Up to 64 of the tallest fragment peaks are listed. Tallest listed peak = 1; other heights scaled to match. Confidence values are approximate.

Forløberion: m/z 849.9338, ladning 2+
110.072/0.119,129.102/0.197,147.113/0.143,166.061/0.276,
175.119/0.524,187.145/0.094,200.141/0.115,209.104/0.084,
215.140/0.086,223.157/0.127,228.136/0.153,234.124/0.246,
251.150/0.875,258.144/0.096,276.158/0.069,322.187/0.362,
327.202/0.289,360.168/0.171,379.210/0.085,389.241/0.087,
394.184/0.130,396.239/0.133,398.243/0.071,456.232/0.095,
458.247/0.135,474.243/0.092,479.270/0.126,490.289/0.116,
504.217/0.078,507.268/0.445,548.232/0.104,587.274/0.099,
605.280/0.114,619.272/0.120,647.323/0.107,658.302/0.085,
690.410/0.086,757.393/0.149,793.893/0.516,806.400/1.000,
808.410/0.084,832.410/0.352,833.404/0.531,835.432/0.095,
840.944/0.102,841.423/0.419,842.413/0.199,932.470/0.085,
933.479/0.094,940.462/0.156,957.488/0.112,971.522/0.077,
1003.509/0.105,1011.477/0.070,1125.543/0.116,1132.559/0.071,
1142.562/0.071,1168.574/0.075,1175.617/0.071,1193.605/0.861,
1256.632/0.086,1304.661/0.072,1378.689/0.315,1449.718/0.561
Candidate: NLVMVNAPSPEESRR
Estimated probability: 0.90
Next best: n/a
Mods: none
Theoretical neutral mass: 1697.8519 Da
Cleavages seen: 6 of 14
From protein: Glycosyl transferase family 51 (Amuc_1241, B2URI1)
Protein positions: 473-487
Labelled peaks: 175.119 -> y1, 957.488 -> y8, 1142.562 -> y10, 228.136 -> b2, 327.202 -> b3, 458.247 -> b4, 842.413 -> y7-H2O, 940.462 -> y8-NH3, 1011.477 -> y9-NH3, 1125.543 -> y10-NH3, 200.141 -> a2, 840.944 -> precursor-H2O(2+), 841.423 -> precursor-NH3(2+)
Probably mixed in: IHAGQPYNESLTLEK, charge 2, m/z 850.44; its peaks: 147.113 -> y1, 251.150 -> b2, 276.158 -> y2, 322.187 -> b3, 379.210 -> b4, 389.241 -> y3, 490.289 -> y4, 507.268 -> b5, 690.410 -> y6, 1378.689 -> y12

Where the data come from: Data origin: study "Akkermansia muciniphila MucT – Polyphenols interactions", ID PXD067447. The sample was obtained from Akkermansia muciniphila ATCC BAA-835. Recorded for this sample: strain: MucT (ATCC BAA-835); material: cells; medium: basal medium; treatment: vehicle control; time: 21 h. The protease here was trypsin. The mass spectrometer used was Orbitrap Exploris 480, with HCD as the fragmentation method.